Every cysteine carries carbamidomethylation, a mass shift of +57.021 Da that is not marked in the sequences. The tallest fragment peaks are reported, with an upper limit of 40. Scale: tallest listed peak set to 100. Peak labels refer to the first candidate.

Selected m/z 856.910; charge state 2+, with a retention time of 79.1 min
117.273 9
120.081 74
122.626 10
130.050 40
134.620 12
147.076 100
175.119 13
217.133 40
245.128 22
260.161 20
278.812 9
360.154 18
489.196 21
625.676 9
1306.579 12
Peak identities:
imm(F) 120.081
y1-NH3 130.050
y1 147.076
a2 217.133
b2 245.128
y2 260.161
b3 360.154
b4 489.196
Likeliest peptide: [+26.0157]-FADEFNKLAEDFLQ
Posterior probability: 40%
Alternatives: something else 60%
Neutral mass: 1711.805 Da

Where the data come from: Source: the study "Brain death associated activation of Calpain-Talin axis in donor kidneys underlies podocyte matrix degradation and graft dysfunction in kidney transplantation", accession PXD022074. Sample origin: Homo sapiens. Sample details: run type: fraction series; material: kidney cortex biopsy, pooled; fraction: gel slice 19. Peptides were generated by digestion with trypsin. Source instrument: Q Exactive HF.